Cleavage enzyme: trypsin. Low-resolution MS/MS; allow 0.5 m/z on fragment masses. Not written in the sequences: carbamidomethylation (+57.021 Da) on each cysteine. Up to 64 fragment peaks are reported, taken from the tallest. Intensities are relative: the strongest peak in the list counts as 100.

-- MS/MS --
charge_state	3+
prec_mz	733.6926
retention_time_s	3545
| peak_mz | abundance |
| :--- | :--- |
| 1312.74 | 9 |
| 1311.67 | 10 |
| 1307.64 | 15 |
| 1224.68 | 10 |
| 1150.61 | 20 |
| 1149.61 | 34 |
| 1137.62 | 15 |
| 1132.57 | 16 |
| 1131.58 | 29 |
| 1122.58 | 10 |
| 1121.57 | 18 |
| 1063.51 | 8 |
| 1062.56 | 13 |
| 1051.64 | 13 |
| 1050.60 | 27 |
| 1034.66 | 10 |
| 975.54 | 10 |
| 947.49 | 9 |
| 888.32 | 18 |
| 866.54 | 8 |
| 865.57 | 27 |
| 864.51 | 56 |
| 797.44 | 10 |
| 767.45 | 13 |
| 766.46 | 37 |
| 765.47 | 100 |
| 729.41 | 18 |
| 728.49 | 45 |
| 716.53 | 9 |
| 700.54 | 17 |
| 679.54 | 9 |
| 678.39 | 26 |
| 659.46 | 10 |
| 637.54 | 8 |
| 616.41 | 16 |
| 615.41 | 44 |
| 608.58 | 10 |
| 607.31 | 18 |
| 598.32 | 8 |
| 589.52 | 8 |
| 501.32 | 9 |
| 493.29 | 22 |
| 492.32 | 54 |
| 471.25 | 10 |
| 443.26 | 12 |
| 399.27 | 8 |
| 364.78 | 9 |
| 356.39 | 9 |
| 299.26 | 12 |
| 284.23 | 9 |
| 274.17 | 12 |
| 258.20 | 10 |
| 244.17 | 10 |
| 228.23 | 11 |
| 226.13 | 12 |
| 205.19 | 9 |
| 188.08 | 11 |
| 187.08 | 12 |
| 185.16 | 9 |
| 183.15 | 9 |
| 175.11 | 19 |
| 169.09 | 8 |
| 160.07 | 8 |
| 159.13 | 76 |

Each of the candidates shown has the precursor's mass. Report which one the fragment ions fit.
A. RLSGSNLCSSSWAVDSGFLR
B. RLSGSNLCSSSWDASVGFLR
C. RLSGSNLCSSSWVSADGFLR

It's C: RLSGSNLCSSSWVSADGFLR. Matched b and y fragment ions: 15 for A, 16 for B and 18 for C.

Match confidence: high, 99%
Marked peaks:
765.47: y7
159.13: immonium W
864.51: y8
492.32: y4
728.49: b7
615.41: b6
766.46: y7 M+1
1149.61: b11
1131.58: b11-H2O
1050.60: y9
865.57: y8 M+1
678.39: y6
493.29: y4 M+1
1150.61: b11 M+1
175.11: y1
729.41: b7 M+1
607.31: y5
1132.57: b11-H2O M+1
616.41: b6 M+1
1137.62: y10
1051.64: y9 M+1
1062.56: b10
659.46: b12-H2O++
1311.67: y12
975.54: b9
1224.68: y11
947.49: a9 or b18-H2O++
364.78: b7++
679.54: y6 M+1
501.32: b5
1312.74: y12 M+1
1063.51: b10 M+1
598.32: b6-NH3